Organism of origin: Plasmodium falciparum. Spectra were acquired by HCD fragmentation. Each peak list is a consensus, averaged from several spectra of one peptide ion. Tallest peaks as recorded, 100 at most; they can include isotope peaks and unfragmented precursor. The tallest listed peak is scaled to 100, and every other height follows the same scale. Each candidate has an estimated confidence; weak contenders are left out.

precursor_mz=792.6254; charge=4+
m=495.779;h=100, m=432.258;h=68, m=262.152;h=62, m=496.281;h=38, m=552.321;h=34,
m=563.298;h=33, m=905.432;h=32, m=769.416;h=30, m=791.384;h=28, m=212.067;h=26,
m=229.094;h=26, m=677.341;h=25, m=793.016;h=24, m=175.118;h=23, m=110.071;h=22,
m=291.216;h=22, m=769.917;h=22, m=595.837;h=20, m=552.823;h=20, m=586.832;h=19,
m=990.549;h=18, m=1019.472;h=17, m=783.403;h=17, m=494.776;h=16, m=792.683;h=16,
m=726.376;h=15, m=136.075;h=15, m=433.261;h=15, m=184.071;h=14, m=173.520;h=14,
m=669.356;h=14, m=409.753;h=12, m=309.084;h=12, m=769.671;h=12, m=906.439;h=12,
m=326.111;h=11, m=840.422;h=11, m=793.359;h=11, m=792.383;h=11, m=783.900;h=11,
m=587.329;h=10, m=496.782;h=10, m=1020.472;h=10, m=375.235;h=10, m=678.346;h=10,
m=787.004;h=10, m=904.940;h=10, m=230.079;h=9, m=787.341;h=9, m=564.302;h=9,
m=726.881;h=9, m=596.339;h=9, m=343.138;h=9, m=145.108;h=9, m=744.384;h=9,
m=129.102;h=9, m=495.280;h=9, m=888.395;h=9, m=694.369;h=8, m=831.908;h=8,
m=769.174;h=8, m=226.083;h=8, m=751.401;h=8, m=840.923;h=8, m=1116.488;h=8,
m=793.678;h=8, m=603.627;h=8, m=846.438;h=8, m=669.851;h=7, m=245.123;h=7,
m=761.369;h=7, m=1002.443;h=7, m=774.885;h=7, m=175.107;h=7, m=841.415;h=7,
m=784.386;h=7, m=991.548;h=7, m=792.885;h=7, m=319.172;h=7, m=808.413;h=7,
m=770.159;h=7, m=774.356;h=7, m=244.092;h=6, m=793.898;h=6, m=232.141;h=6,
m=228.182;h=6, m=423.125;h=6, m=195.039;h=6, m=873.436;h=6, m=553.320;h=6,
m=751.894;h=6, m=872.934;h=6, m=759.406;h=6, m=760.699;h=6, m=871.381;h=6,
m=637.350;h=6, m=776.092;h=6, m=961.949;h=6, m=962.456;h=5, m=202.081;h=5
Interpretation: (itraq4)-SSINK(itraq4)GDITMNNNENNNNNNNMGISR, probability 0.99
Modified residues: an iTRAQ 4-plex tag on the N-terminus and an iTRAQ 4-plex tag on K5
Intensity explained: 49%
Bonds covered: 13 of 25
Residues whose order the peaks leave open: N4-K5, G6-D7, T9-N17, M22-G23
Peak labels: 495.78 [b7++], 432.26 [b3], 262.15 [y2], 496.28 [b7++ isotope], 552.32 [b8++], 563.30 [y5], 905.43 [y8], 229.09 [int(NN)], 677.34 [y6], 175.12 [y1], 552.82 [b8++ isotope], 990.55 [b7], 1019.47 [y9], 433.26 [b3 isotope], 409.75 [b5++], 906.44 [y8 isotope], 496.78 [b7++ 2nd isotope], 1020.47 [y9 isotope], 375.24 [y3], 678.35 [y6 isotope], 564.30 [y5 isotope], 343.14 [int(NNN)], 145.11 [intact tag], 888.40 [y8-NH3], 226.08 [int(NE-H2O)], 1116.49 [y10-NH3], 245.12 [y2-NH3], 1002.44 [y9-NH3], 991.55 [b7 isotope], 319.17 [b2], 774.36 [y7-NH3], 244.09 [int(NE)], 232.14 [b1], 553.32 [b8++ 2nd isotope]